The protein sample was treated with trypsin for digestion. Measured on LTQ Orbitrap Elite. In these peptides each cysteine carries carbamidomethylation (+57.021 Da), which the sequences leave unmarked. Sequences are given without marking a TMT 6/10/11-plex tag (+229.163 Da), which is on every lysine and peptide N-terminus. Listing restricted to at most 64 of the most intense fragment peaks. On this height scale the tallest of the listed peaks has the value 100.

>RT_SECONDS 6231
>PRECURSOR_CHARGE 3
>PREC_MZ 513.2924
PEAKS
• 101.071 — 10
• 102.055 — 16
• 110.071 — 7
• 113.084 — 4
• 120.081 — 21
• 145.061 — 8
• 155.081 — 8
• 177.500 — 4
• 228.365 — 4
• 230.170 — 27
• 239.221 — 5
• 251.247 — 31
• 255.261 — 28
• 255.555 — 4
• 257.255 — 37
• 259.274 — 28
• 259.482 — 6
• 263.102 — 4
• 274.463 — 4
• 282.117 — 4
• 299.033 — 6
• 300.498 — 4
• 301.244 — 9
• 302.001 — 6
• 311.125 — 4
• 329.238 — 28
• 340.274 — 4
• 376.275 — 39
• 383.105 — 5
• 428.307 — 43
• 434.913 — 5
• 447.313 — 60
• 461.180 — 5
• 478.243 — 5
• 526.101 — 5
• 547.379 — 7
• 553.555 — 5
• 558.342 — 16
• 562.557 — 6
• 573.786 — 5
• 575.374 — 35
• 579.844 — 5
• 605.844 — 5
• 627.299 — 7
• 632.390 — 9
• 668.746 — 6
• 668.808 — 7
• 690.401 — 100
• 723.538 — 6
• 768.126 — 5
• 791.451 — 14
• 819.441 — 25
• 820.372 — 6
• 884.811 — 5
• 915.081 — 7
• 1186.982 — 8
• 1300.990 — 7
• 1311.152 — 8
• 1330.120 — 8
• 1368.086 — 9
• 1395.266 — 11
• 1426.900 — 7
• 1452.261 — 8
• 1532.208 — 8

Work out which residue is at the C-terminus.
Lysine, i.e. K.

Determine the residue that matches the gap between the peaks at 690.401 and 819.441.
The separation is 129.040, consistent with glutamate (E) at residue mass 129.043.

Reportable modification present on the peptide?
No, none to report.

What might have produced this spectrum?
VVFDESGQAK (firm, 99%)

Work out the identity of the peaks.
y1 = 376.275, y2 = 447.313, y4 = 632.390, b1 = 329.238, b2 = 428.307, b3 = 575.374, b4 = 690.401, b5 = 819.441, y3-NH3 = 558.342, a1 = 301.244, a3 = 547.379, a5 = 791.451, SG internal = 145.061, FD internal = 263.102, Imm-Q = 101.071, Imm-E = 102.055, Imm-F = 120.081, tag ion = 230.170